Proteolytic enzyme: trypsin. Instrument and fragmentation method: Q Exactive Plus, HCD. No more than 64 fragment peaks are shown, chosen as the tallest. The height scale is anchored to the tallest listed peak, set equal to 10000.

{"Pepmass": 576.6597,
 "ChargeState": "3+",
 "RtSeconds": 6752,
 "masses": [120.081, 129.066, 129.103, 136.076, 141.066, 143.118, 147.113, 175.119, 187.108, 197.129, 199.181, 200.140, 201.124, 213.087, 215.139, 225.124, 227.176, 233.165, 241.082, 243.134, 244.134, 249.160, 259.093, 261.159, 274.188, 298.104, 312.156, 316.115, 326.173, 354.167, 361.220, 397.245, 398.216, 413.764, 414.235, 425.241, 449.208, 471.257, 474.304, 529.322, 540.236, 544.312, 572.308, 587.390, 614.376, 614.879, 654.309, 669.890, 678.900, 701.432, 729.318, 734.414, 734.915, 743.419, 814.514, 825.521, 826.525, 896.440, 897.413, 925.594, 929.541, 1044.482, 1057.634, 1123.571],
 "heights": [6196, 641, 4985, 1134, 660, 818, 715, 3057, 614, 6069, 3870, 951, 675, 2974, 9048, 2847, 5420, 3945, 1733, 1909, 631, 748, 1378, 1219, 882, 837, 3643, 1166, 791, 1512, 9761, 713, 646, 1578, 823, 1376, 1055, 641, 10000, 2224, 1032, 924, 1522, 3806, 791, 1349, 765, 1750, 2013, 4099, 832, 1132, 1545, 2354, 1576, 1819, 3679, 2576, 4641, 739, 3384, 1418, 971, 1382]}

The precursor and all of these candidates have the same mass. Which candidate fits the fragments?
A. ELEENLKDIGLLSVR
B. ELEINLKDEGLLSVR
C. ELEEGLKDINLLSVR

Answer: C

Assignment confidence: 99%
Peak identities: [(474.304, "y4"), (361.220, "y3"), (215.139, "a2"), (227.176, "int(LL)"), (701.432, "y6"), (199.181, "int(LL-CO)"), (587.390, "y5"), (929.541, "y8"), (175.119, "y1"), (225.124, "b2-H2O"), (896.440, "b8-H2O"), (743.419, "y13++"), (529.322, "y9++"), (678.900, "y12++"), (243.134, "b2"), (669.890, "y12-H2O++"), (241.082, "int(EE-H2O)"), (814.514, "y7"), (734.915, "y13-H2O++ M+1"), (354.167, "b3-H2O"), (1123.571, "b10-H2O"), (259.093, "int(EE)"), (316.115, "int(EEG)"), (734.414, "y13-H2O++"), (540.236, "b5-H2O"), (1057.634, "y9"), (274.188, "y2"), (298.104, "int(EEG-H2O)"), (414.235, "int(GLKD)"), (614.376, "y11++"), (201.124, "int(LS)"), (471.257, "int(KDIN)"), (187.108, "int(SV)")]
Likely also present: LFPDVLFPADSEHNK, charge 3, m/z 576.96; its peaks: y1 147.113, b2 261.159, y3 398.216, b5 572.308, y6 729.318, y8 897.413, y9 1044.482